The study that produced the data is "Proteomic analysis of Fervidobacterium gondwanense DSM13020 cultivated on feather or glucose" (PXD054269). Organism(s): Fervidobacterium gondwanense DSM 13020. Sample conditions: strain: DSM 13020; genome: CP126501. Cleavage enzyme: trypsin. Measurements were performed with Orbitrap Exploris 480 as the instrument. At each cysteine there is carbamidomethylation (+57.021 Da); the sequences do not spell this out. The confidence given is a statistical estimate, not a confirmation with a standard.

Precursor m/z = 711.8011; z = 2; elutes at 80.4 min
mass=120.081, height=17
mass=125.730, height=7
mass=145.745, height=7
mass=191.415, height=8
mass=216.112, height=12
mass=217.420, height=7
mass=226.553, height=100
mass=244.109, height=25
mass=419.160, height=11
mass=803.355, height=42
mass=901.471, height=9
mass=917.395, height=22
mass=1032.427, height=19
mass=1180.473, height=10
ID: GWFDNPMRPGMD
Reliability: strong
Molecular formula: C62H87N17O18S2 | Calculated mass: 1421.5856 Da | Mass error: +1.4 ppm | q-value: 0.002 | Protein match: Peptide/nickel transport system substrate-binding protein (SAMN02745226_00706, A0A1M7SBG3) | Position in protein: 597-608 | Species: Fervidobacterium gondwanense | Cleavage: one end was not made by the enzyme
Explained peaks:
mass=120.081, height=17 imm. F
mass=125.730, height=7 n/a
mass=145.745, height=7 n/a
mass=191.415, height=8 n/a
mass=216.112, height=12 a(2)
mass=217.420, height=7 n/a
mass=226.553, height=100 n/a
mass=244.109, height=25 b(2)
mass=419.160, height=11 y(4)
mass=803.355, height=42 y(7)
mass=901.471, height=9 n/a
mass=917.395, height=22 y(8)
mass=1032.427, height=19 y(9)
mass=1180.473, height=10 n/a